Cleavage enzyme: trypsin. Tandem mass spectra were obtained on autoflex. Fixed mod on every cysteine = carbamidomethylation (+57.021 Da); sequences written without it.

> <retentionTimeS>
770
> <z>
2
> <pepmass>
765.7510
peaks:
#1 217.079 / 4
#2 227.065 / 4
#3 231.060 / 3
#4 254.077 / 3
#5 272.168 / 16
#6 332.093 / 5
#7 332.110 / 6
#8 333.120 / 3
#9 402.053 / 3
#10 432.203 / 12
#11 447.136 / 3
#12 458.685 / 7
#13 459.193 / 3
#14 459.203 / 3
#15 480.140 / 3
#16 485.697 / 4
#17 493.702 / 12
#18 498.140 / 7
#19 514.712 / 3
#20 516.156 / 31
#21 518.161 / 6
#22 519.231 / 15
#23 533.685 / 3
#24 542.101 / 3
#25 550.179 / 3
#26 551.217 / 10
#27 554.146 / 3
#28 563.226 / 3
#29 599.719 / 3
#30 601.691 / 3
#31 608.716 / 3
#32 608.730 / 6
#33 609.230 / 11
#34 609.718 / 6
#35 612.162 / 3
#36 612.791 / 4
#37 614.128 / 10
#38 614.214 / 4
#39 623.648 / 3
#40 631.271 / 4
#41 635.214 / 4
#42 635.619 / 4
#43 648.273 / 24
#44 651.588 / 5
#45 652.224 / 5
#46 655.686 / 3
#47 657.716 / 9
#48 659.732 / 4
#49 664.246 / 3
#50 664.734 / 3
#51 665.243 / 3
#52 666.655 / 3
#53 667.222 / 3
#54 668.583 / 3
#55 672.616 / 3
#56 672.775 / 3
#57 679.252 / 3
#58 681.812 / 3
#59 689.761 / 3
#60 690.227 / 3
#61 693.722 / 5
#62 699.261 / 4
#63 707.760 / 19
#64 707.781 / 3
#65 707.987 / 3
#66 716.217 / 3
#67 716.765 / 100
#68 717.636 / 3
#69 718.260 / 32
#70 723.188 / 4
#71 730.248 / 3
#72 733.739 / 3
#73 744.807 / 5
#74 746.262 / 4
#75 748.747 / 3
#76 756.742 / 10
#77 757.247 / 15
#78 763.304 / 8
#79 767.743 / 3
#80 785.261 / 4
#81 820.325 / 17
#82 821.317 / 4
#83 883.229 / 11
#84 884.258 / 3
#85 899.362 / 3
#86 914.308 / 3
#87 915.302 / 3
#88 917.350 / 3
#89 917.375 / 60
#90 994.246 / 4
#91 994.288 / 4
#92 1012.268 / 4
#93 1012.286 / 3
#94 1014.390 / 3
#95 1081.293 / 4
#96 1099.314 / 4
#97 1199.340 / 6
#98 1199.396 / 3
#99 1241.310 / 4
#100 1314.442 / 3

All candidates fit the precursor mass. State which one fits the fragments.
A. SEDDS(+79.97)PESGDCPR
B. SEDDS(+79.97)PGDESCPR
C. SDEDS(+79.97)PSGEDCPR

SEDDS(+79.97)PGDESCPR (B).

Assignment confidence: almost certain
Fragment ions:
272.17 → y2
432.20 → y3
519.23 → y4
648.27 → y5
763.30 → y6
820.33 → y7
917.38 → y8
459.19 → y8^2
1199.40 → y10
1314.44 → y11
657.72 → y11^2
217.08 → b2
332.11 → b3
447.14 → b4
614.13 → b5
883.23 → b8
1012.29 → b9
1099.31 → b10
899.36 → y8-H2O
493.70 → y9-H3PO4^2
533.69 → y9-H2O^2
551.22 → y10-H3PO4^2
608.73 → y11-H3PO4^2
516.16 → b5-H3PO4
785.26 → b8-H3PO4
914.31 → b9-H3PO4
1081.29 → b10-H2O
1241.31 → b11-H2O
716.77 → parent-H3PO4^2
756.74 → parent-H2O^2
757.25 → parent-NH3^2
231.06 → internal DD